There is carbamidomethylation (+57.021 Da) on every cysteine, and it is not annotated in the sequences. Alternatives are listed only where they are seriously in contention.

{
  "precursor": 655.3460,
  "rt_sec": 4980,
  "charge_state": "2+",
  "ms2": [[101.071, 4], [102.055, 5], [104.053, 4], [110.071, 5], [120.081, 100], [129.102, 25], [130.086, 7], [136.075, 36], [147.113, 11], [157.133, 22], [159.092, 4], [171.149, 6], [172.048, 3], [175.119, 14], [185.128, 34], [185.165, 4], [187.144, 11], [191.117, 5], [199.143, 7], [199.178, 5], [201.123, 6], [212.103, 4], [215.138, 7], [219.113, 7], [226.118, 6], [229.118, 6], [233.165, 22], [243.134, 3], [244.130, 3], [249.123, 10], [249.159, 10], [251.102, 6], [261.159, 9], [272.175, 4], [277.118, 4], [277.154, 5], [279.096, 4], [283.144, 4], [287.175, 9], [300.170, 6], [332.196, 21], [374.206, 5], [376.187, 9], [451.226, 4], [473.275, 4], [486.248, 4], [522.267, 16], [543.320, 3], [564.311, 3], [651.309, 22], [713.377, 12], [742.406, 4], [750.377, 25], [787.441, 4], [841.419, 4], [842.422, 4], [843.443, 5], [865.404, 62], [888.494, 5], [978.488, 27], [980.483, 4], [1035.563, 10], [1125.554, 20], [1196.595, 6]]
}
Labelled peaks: y1 +R 175.12, y3 +FE 451.23, y4 +A 522.27, y5 +E 651.31, y6 +V 750.38, y7 +D 865.40, y8 +L 978.49, y9 +F 1125.55, y10 +A 1196.60, b2 +LA 185.13, b3 +F 332.20, a2 157.13, int(AF-CO) 191.12, int(LD-CO) 201.12, int(AF) 219.11, int(LD) 229.12, int(FL-CO) 233.17, int(FE-CO) 249.12, int(FL) 261.16, int(FE) 277.12, int(FLD) 376.19, imm. E 102.06, imm. F 120.08
Best hit: LAFLDVEAFER
P(correct): 99%
Modifications: none | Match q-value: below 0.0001 | Residues the ladder does not order: F9-E10

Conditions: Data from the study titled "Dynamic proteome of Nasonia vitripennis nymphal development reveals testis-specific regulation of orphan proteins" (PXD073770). Sample source (organism): Nasonia vitripennis. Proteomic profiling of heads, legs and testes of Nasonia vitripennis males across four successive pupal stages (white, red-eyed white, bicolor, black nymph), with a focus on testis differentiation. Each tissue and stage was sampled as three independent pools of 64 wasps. Digestion protease: trypsin. The measurements were made on Q Exactive HF.